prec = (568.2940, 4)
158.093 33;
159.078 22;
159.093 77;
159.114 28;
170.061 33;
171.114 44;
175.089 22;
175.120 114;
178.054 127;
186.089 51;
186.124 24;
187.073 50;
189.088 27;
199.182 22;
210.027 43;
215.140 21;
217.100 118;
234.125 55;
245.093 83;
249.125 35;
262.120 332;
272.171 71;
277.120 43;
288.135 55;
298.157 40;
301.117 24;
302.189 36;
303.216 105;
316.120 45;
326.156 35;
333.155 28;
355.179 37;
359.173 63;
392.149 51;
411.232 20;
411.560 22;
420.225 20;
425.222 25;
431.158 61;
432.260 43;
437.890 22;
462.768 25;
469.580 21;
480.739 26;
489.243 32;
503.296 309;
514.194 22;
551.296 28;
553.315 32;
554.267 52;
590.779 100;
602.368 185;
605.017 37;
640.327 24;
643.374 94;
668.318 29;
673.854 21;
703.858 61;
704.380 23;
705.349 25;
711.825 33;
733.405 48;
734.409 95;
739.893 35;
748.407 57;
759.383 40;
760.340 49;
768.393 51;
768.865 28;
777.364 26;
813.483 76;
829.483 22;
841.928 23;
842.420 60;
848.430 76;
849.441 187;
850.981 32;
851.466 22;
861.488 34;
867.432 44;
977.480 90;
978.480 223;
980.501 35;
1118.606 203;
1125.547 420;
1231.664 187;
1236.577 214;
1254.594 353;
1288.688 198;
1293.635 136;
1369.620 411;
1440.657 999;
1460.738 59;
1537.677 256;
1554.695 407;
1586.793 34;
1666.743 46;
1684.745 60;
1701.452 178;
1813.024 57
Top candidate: WKPPMIDNPSYQGIWK(+57.02)PR
Match confidence: weak
Identified fragments: b2²⁺ (158.09), imm. W (159.09), y1 (175.12), y2 (272.17), b2-NH3 (298.16), int. PPM (326.16), y7-NH3²⁺ (462.77), int. PPMID (554.27), b5 (640.33), y4 (643.37), y12²⁺ (759.38), y6 (813.48), y16²⁺ (978.48), y10 (1288.69), b12-NH3 (1440.66)

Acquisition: Organism of origin: Homo sapiens. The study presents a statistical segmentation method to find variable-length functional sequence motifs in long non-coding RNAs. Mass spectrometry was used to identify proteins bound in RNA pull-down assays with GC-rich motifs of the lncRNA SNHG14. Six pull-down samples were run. Proteins were proteolysed with trypsin. Spectra from Orbitrap Exploris 480. Processing: isotope clusters collapsed and converted to charge 1; other peaks left as measured.